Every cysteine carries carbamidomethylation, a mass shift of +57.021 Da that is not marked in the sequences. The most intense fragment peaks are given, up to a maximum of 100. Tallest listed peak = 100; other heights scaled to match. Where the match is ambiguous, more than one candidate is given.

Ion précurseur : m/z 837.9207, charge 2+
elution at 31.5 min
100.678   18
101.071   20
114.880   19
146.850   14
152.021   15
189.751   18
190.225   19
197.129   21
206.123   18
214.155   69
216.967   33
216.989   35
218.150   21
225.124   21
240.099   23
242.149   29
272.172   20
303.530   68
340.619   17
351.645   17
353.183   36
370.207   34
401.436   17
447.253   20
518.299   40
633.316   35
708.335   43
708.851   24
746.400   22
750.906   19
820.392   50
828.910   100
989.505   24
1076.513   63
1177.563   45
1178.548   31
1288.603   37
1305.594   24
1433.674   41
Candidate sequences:
1. QIQQTSDQLDATQAK (confidence 0.99)
Intensity explained: 55% | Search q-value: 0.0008 | From protein: Peptidoglycan DD-metalloendopeptidase family protein (KB449_36025, A0ABT6TVN8) | Measured neutral mass: 1673.827 Da | Residues whose order the peaks leave open: Q1-I2, S6-Q8, T12-Q13, A14-K15
Marked peaks: a1 at 101.071; a2 at 214.155; y2 at 218.150; b2-NH3 at 225.124; b2 at 242.149; b3-NH3 at 353.183; b3 at 370.207; y4 at 447.253; y5 at 518.299; y6 at 633.316; y13-H2O^2 at 708.335; y7 at 746.400; parent-H2O^2 at 828.910; y10 at 1076.513; y11 at 1177.563; y12-NH3 at 1288.603; y13 at 1433.674

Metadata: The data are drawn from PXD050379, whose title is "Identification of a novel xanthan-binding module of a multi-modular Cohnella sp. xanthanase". Derived from Cohnella sp. Sample details: strain: 56 VKM B-36720; genome: JAZDQE000000000; material: culture supernatant (secretome); extract: in-gel tryptic digest. The digestion used trypsin. Note that the data were acquired on Q Exactive HF with HCD fragmentation.